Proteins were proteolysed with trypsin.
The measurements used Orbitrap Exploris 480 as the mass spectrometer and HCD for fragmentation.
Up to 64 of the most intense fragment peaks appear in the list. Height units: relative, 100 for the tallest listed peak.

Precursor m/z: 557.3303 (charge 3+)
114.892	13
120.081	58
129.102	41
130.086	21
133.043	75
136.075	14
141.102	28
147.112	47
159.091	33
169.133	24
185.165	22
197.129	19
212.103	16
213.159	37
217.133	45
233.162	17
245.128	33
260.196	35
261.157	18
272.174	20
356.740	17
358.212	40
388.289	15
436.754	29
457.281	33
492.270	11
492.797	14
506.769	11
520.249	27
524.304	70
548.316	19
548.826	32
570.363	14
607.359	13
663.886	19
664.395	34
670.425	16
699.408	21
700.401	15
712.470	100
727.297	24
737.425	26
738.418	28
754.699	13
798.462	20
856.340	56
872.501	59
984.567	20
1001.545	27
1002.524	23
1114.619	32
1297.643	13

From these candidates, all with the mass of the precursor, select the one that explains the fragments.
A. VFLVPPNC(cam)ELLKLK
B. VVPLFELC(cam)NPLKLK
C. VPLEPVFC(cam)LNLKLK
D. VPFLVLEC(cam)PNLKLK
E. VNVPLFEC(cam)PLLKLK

D; VPFLVLEC(cam)PNLKLK.

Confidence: 99%
Fragment annotation: 120.081: imm(F) | 129.102: y1-H2O | 130.086: y1-NH3 | 133.043: imm(C(cam)) | 147.112: y1 | 169.133: a2 | 185.165: int. LV-CO | 197.129: b2 | 212.103: int. PN | 213.159: int. LV | 217.133: int. PF-CO | 245.128: int. PF | 260.196: y2 | 261.157: int. FL | 356.740: y6(2+) | 358.212: int. PFL | 388.289: y3 | 436.754: y7(2+) | 457.281: b4 | 492.270: y8-H2O(2+) | 524.304: y13(3+) | 570.363: int. PFLVL | 607.359: y10(2+) | 663.886: y11(2+) | 699.408: int. PFLVLE | 712.470: y6 | 737.425: y12(2+) | 798.462: b7 | 872.501: y7 | 1001.545: y8 | 1114.619: y9